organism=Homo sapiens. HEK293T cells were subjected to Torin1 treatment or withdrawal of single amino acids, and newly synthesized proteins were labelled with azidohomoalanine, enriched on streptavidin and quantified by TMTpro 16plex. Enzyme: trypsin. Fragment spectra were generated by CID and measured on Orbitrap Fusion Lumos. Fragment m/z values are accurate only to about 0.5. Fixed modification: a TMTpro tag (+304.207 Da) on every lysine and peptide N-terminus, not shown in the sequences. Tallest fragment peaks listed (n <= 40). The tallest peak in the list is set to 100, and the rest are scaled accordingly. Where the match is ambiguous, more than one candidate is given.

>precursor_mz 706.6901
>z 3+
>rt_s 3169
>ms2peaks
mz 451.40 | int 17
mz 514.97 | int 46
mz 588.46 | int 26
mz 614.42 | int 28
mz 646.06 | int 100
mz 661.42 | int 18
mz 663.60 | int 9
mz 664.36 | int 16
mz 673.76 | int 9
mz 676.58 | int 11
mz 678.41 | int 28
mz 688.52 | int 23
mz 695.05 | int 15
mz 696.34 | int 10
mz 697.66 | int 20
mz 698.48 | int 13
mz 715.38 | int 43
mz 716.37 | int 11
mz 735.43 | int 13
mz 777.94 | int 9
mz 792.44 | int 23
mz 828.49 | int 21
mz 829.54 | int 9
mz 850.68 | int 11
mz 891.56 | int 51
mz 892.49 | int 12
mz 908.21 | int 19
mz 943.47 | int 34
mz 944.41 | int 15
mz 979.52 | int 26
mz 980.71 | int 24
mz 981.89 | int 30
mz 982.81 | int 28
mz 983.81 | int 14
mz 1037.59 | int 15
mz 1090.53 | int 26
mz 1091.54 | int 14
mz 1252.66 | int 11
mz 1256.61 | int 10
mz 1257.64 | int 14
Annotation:
* 514.97 = b6²⁺
* 588.46 = b7²⁺
* 614.42 = y10²⁺
* 646.06 = b8²⁺
* 661.42 = b3
* 715.38 = y6
* 716.37 = y6 13C
* 792.44 = b4
* 828.49 = y7
* 829.54 = y7 13C
* 891.56 = b5
* 892.49 = b5 13C
* 908.21 = b13²⁺
* 943.47 = y8
* 944.41 = y8 13C
* 1090.53 = y9
* 1091.54 = y9 13C
Best match: INEMVHFDLPGQEER, confident, 99%
Chemical formula: C86[13C]7H145N23[15N]2O29S | Monoisotopic mass: 2117.0536 Da | Error: -2.4 ppm | Explained intensity: 57% | Backbone bonds with an ion: 8 of 14 | Protein: ATPase family AAA domain-containing protein 3A (ATAD3A, Q9NVI7)